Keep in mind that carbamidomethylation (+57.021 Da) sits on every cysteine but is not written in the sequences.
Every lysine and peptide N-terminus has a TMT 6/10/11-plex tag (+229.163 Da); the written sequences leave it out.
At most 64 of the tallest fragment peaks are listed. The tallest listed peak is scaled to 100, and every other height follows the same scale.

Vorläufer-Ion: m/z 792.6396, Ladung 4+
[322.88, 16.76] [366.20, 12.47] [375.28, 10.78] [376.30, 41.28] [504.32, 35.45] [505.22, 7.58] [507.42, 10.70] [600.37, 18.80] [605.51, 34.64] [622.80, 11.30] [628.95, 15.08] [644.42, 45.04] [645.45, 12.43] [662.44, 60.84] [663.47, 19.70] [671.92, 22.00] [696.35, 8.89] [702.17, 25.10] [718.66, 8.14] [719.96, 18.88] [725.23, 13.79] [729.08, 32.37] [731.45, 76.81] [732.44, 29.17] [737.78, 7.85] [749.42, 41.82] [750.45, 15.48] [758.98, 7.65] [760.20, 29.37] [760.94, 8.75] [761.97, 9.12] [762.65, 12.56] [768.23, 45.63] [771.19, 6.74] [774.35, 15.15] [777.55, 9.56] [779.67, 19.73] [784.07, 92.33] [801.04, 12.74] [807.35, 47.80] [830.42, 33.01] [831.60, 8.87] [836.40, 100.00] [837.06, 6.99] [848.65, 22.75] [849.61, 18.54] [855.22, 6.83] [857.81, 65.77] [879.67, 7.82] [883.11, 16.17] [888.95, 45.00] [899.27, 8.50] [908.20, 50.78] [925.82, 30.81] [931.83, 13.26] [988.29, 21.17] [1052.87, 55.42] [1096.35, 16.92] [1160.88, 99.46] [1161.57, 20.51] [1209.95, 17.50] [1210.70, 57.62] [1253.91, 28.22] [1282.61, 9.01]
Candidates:
#1 VSGGSTHGTWGSLQETCESEVSGTQK - firm, 99%
Precursor error: +1.6 ppm
Protein: Trinucleotide repeat-containing gene 6A protein (TNRC6A, Q8NDV7)
Species: Homo sapiens
Peak labels:
* 1160.88 = b20++
* 784.07 = b14-H2O++
* 857.81 = b15++
* 662.44 = y4
* 1052.87 = b18++
* 908.20 = b16++
* 644.42 = y4-H2O
* 749.42 = y5
* 376.30 = y1
* 504.32 = y2
* 605.51 = y3
* 729.08 = b13++
* 1253.91 = b22++
* 848.65 = y6 or b15-H2O++
* 988.29 = b17++
* 663.47 = y4 isotope
* 719.96 = b13-H2O++
* 600.37 = b10++ or b5-NH3
* 1209.95 = b21++
* 1096.35 = b19++
* 750.45 = y5 isotope
* 628.95 = b11++
* 375.28 = y5++
* 507.42 = b9++
* 505.22 = y2 isotope

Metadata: The origin of the sample is Homo sapiens. Sample details: run type: fraction series; strain: Jurkat; material: cells; health: T-cell acute lymphoblastic leukemia cell line; time: 4 hours; tmt channels: vehicle (DMSO) x3, ALV1 1 µM, ALV2 1 µM; fraction: 9. enzyme=trypsin. MS/MS on Orbitrap Fusion Lumos, fragmentation by CID. Fragment tolerance: 0.5 m/z.